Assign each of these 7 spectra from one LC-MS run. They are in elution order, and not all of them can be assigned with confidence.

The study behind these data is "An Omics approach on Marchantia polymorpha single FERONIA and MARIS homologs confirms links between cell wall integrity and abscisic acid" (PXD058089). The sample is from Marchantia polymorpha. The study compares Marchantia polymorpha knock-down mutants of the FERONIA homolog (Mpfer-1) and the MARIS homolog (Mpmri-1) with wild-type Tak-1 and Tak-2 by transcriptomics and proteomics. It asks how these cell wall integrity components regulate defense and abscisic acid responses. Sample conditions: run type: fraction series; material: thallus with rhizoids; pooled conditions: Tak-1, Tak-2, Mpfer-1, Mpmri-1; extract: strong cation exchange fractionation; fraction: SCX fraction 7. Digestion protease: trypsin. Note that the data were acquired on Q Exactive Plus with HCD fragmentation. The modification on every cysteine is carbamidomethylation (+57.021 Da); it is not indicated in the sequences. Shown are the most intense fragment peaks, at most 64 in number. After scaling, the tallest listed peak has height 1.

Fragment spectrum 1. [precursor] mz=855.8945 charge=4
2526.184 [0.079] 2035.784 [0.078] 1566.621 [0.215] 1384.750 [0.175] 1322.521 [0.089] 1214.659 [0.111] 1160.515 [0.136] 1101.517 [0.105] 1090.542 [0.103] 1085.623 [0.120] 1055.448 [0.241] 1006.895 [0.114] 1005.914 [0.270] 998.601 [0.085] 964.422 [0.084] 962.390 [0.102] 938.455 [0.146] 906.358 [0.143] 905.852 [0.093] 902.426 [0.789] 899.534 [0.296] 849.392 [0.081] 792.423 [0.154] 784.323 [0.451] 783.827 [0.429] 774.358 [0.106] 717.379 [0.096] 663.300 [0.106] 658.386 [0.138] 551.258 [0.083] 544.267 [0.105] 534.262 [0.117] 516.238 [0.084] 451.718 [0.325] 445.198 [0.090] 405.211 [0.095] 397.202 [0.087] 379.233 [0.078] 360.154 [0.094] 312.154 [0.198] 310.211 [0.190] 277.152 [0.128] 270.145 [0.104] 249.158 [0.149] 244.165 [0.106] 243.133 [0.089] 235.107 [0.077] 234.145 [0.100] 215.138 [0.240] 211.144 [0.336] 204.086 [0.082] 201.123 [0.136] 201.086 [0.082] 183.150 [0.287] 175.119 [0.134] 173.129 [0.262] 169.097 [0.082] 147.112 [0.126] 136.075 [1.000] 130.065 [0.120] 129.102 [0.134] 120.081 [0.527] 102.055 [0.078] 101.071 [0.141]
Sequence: LYQSFVAEYPIVSIEDPFDQDDWEHYSK - high
PTMs: none
Elemental formula: C159H218N34O51
From protein: phosphopyruvate hydratase (AXG93_1783s1050, A0A176VF03)
Identified fragments: {"y1": 147.112, "y2": 234.145, "y3": 397.202, "y4": 534.262, "y5": 663.300, "y6": 849.392, "y7": 964.422, "y10": 1322.521, "y12": 1566.621, "y12++": 783.827, "y14++": 905.852, "y15++": 962.390, "y16++": 1005.914, "y17++": 1055.448, "y19++": 1160.515, "b2": 277.152, "b3": 405.211, "b8": 938.455, "b9": 1101.517, "y1-H2O": 129.102, "a2": 249.158, "int. PIV": 310.211, "int. DPF": 360.154, "imm(Q)": 101.071, "imm(E)": 102.055, "imm(F)": 120.081, "imm(Y)": 136.075, "y12++ 13C": 784.323, "y14++ 13C": 906.358}

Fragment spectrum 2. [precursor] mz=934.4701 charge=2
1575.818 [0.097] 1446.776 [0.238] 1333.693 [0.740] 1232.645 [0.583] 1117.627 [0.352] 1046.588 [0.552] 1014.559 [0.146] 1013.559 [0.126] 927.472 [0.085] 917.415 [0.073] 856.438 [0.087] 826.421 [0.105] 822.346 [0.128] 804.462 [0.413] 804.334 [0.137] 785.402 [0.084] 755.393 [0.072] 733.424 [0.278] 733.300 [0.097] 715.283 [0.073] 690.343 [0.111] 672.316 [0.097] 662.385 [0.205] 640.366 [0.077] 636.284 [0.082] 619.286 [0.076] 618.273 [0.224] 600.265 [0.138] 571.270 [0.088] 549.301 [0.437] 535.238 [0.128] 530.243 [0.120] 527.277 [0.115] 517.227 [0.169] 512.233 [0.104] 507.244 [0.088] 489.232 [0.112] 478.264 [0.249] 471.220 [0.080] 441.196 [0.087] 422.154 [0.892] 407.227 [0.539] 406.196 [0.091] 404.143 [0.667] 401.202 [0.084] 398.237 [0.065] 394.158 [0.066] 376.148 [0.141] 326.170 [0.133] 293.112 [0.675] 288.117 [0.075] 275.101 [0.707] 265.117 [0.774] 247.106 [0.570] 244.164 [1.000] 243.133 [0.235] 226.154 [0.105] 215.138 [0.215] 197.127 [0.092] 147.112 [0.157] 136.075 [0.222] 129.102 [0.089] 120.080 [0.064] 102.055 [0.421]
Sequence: EYELTDALEAAIAAYPK - high
PTMs: none
Elemental formula: C85H130N18O29
Identified fragments: {"y1": 147.112, "y2": 244.164, "y3": 407.227, "y4": 478.264, "y5": 549.301, "y6": 662.385, "y7": 733.424, "y8": 804.462, "y10": 1046.588, "y11": 1117.627, "y12": 1232.645, "y13": 1333.693, "y14": 1446.776, "y15": 1575.818, "b2": 293.112, "b3": 422.154, "b4": 535.238, "b5": 636.284, "b7": 822.346, "y1-H2O": 129.102, "y2-H2O": 226.154, "b2-H2O": 275.101, "b3-H2O": 404.143, "b4-H2O": 517.227, "b5-H2O": 618.273, "b6-H2O": 733.300, "b7-H2O": 804.334, "b8-H2O": 917.415, "a1": 102.055, "a2": 265.117, "a3": 394.158, "a4": 507.244, "int. LT-H2O": 197.127, "int. LT": 215.138, "int. EL": 243.133, "int. TDA": 288.117, "int. LTDA": 401.202, "int. YEL": 406.196, "imm(Y)": 136.075}

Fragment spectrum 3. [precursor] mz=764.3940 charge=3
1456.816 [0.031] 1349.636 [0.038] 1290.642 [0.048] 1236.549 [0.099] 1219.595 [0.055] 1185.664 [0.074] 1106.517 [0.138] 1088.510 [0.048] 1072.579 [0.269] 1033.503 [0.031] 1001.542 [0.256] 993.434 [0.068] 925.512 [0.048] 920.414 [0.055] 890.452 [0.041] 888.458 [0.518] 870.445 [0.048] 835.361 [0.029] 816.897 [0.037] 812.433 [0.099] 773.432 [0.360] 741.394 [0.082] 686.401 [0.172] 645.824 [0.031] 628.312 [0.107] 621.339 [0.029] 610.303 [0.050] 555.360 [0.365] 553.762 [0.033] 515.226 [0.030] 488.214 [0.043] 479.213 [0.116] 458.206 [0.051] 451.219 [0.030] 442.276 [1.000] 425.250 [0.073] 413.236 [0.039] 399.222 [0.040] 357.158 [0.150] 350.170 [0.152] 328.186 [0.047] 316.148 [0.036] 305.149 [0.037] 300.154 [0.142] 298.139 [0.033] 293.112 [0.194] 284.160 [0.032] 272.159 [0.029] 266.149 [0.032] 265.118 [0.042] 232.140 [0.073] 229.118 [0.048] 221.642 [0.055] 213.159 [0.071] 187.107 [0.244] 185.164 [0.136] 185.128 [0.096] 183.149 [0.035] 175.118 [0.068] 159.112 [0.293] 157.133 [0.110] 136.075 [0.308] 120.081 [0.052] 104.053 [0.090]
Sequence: SVYEPMQTGLIAIDSMIPIGR - high
PTMs: none
Elemental formula: C101H167N25O31S2
From protein: ATP synthase subunit alpha, chloroplastic (atpA, P06283)
Identified fragments: {"y1": 175.118, "y2": 232.140, "y4": 442.276, "y4++": 221.642, "y5": 555.360, "y6": 686.401, "y7": 773.432, "y8": 888.458, "y9": 1001.542, "y10": 1072.579, "y11": 1185.664, "y14": 1456.816, "b2": 187.107, "b3": 350.170, "b4": 479.213, "b7": 835.361, "b9": 993.434, "b10": 1106.517, "b11": 1219.595, "b12": 1290.642, "y4-NH3": 425.250, "y8-H2O": 870.445, "b10-H2O": 1088.510, "a2": 159.112, "a4": 451.219, "int. IA-CO": 157.133, "int. IA": 185.128, "int. ID": 229.118, "int. YE-CO": 265.118, "int. TGL": 272.159, "int. YE": 293.112, "int. IDS-H2O": 298.139, "int. AID": 300.154, "int. IDS": 316.148, "int. PMQ": 357.158, "int. IAID": 413.236, "int. PMQT": 458.206, "int. PMQTG": 515.226, "int. PMQTGL": 628.312, "imm(M)": 104.053, "imm(Y)": 136.075}

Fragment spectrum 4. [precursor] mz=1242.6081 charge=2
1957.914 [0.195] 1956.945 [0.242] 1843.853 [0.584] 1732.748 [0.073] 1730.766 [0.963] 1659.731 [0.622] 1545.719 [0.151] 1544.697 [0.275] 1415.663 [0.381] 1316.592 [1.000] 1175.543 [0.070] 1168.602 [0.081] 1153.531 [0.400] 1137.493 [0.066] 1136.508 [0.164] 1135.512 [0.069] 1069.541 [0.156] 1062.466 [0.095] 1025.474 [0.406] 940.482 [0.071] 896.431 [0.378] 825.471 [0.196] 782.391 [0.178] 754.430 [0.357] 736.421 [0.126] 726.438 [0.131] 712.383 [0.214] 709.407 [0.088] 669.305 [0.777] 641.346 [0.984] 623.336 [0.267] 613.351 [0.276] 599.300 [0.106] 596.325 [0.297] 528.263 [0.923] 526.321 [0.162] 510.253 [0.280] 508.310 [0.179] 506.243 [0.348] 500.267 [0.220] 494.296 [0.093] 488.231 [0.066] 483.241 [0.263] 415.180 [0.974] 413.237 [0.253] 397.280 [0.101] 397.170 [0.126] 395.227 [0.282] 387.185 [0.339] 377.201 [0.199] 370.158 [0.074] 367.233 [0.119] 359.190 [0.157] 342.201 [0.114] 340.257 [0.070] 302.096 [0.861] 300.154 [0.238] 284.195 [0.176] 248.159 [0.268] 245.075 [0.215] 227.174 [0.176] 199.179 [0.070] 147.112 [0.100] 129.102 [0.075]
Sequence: DEGLLLLADEVYQENIYEETK - high
PTMs: none
Elemental formula: C110H170N24O41
From protein: alanine transaminase (AXG93_4620s2190, A0A176VX62)
Identified fragments: {"y1": 147.112, "y2": 248.159, "y3": 377.201, "y4": 506.243, "y5": 669.305, "y6": 782.391, "y7": 896.431, "y8": 1025.474, "y9": 1153.531, "y10": 1316.592, "y11": 1415.663, "y12": 1544.697, "y13": 1659.731, "y14": 1730.766, "y15": 1843.853, "y16": 1956.945, "b2": 245.075, "b3": 302.096, "b4": 415.180, "b5": 528.263, "b6": 641.346, "b7": 754.430, "b8": 825.471, "b10": 1069.541, "b11": 1168.602, "y1-H2O": 129.102, "y3-H2O": 359.190, "y4-H2O": 488.231, "y9-H2O": 1135.512, "y9-NH3": 1136.508, "b4-H2O": 397.170, "b5-H2O": 510.253, "b6-H2O": 623.336, "b7-H2O": 736.421, "a4": 387.185, "a5": 500.267, "a6": 613.351, "a7": 726.438, "int. LL-CO": 199.179, "int. LL": 227.174, "int. GLL": 284.195, "int. EGL": 300.154, "int. LLL": 340.257, "int. GLLL": 397.280, "int. EGLL": 413.237}

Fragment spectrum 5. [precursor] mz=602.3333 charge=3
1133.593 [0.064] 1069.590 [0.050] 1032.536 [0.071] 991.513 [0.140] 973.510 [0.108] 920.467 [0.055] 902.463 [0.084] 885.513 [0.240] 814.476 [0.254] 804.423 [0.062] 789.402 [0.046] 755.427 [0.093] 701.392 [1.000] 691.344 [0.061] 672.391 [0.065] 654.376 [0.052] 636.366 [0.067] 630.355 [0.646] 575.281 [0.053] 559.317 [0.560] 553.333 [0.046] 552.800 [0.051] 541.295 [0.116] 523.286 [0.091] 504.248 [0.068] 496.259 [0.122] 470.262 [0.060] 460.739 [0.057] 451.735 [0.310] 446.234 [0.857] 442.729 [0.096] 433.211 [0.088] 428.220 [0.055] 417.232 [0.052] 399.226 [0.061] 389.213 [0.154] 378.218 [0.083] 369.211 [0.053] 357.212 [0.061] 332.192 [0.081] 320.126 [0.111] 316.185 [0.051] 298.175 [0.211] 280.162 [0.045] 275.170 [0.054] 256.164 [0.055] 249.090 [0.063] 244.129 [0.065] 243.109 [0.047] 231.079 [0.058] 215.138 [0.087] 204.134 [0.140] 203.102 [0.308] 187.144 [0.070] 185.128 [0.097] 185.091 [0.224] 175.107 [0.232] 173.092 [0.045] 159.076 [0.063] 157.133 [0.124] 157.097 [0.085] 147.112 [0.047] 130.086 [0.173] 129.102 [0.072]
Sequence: TTLTAALTM(ox)ALAAIGGGAGK - high
PTMs: oxidation on M9
Elemental formula: C77H137N21O26S
Identified fragments: {"y1": 147.112, "y2": 204.134, "y3": 275.170, "y4": 332.192, "y5": 389.213, "y6": 446.234, "y7++": 280.162, "y8": 630.355, "y9": 701.392, "y10": 814.476, "y11": 885.513, "y13": 1133.593, "b2": 203.102, "b3": 316.185, "b4": 417.232, "b7": 672.391, "b9": 920.467, "b10": 991.513, "y1-H2O": 129.102, "y1-NH3": 130.086, "y13-CH4SO": 1069.590, "b2-H2O": 185.091, "b3-H2O": 298.175, "b4-H2O": 399.226, "b5-H2O": 470.262, "b6-H2O": 541.295, "b7-H2O": 654.376, "b8-H2O": 755.427, "b9-H2O": 902.463, "a2": 175.107, "int. AL-CO": 157.133, "int. TA": 173.092, "int. AL": 185.128, "int. TL-CO": 187.144, "int. TL": 215.138, "int. TM(ox)-H2O": 231.079, "int. GGGA": 243.109, "int. TAA": 244.129, "int. TM(ox)": 249.090, "int. AAL": 256.164, "int. TM(ox)A": 320.126, "int. LTAA": 357.212, "int. ALTM(ox)": 433.211}

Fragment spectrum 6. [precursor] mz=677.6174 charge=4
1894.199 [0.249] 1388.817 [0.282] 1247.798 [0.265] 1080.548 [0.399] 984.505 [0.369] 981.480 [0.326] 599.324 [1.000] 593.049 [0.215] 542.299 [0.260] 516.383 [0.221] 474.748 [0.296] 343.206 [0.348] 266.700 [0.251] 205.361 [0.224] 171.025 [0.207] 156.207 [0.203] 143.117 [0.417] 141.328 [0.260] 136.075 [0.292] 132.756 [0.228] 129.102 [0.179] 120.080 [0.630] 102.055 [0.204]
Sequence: AGVDPALVEEVIFGNVLSANLGQAPAR - low
Identified fragments: {"y3": 343.206, "y5": 542.299, "y6": 599.324, "y10": 984.505, "b10": 981.480, "b11": 1080.548, "imm(E)": 102.055, "imm(F)": 120.080}

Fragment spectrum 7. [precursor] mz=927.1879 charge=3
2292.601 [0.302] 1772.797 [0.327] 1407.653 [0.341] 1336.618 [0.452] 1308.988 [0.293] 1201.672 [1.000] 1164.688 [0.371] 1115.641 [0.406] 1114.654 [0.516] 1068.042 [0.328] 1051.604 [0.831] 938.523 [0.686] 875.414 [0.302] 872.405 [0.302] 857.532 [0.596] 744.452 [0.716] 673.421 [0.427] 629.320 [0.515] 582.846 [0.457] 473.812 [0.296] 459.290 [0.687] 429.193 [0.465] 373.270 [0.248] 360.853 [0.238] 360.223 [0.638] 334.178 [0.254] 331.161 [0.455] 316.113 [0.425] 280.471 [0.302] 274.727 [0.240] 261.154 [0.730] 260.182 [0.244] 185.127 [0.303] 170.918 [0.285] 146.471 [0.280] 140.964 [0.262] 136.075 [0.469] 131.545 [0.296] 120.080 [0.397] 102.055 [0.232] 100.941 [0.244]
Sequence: TTQLNAPLVIIAEDVSGEALATLVVNK - high
PTMs: none
Elemental formula: C123H211N31O41
From protein: RuBisCO large subunit-binding protein subunit alpha, chloroplastic (AXG93_509s1240, A0A176WBB0)
Identified fragments: {"y2": 261.154, "y3": 360.223, "y4": 459.290, "y6": 673.421, "y7": 744.452, "y8": 857.532, "y11": 1114.654, "y12": 1201.672, "b3": 331.161, "b6": 629.320, "b9": 938.523, "b10": 1051.604, "b11": 1164.688, "int. IA": 185.127, "int. AED": 316.113, "int. IAED": 429.193, "imm(E)": 102.055}